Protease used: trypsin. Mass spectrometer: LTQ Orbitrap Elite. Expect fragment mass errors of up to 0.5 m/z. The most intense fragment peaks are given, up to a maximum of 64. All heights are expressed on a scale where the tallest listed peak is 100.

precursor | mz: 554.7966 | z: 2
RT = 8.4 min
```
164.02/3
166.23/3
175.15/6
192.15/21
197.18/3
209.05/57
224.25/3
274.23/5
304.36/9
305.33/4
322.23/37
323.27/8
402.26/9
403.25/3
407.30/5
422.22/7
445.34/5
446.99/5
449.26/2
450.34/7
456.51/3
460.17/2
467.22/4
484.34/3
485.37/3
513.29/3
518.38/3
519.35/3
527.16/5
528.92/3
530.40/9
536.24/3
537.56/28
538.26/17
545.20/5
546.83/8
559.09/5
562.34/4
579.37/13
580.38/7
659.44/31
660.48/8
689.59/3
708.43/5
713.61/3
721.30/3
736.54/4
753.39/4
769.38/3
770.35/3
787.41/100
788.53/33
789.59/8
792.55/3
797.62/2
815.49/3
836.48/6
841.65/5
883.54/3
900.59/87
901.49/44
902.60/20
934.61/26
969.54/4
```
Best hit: AHIQEQQVR - confident, 99%
PTMs: none
Precursor error: +0.1 ppm
Matched intensity: 70%
Precursor neutral mass: 1107.579 Da
Order not fixed by the main ion series: none
Assignments:
mz,ion
787.41,y6+
900.59,y7+
209.05,b2+
901.49,y7+ 13C
322.23,b3+
788.53,y6+ 13C
659.44,y5+
934.61,b8+
192.15,b2-NH3+
579.37,b5+
402.26,y3+
304.36,b3-H2O+
530.40,y4+
660.48,y5+ 13C
450.34,b4+
175.15,y1+
274.23,y2+
562.34,b5-NH3+
519.35,y8++
883.54,y7-NH3+
403.25,y3+ 13C
769.38,y6-H2O+